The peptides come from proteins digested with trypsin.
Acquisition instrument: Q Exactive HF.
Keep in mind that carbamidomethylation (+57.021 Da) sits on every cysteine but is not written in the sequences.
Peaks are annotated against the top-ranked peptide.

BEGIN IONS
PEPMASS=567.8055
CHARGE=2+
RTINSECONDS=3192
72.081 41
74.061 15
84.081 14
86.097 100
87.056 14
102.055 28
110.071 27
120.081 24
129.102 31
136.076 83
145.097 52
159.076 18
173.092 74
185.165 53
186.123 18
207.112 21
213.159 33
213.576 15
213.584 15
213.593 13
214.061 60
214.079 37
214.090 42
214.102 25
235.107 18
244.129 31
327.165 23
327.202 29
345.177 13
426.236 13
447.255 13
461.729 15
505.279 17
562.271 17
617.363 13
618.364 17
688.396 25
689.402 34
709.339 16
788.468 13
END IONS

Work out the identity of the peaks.
562.27 is y4; 709.34 is y5; 461.73 is y7²⁺; 213.16 is b2; 327.20 is b3; 185.17 is a2; 72.08 is imm(V); 86.10 is imm(L/I); 87.06 is imm(N); 110.07 is imm(H); 120.08 is imm(F); 136.08 is imm(Y)

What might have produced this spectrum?
IVNVFHYSR
ID confidence: 0.90
Apparently also in the isolation window: TAATVAITEVR [z=2] - 173.09 is b2; 244.13 is b3; 345.18 is b4; 617.36 is y5; 688.40 is y6